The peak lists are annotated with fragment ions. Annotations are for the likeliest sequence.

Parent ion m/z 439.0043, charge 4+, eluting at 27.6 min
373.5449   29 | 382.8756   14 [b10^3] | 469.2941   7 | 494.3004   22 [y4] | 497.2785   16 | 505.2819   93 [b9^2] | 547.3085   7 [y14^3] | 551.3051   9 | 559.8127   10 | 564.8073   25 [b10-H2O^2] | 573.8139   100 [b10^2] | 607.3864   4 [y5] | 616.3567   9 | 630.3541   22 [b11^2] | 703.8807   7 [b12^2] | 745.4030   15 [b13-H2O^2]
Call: LNRPSIRGDHLFTVK (90%)
Mods: none | Calculated monoisotopic mass: 1751.9795 Da | Order not fixed by the main ion series: N2-D9, T13-K15

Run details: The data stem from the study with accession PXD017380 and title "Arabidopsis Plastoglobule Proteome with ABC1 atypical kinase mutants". In terms of species, the sample is from Arabidopsis thaliana. Recorded for this sample: strain: Col-0; time: 2.5 weeks growth; medium: soil, 16 hour photoperiod. The proteins underwent trypsin digestion. The peptides were measured on Q Exactive.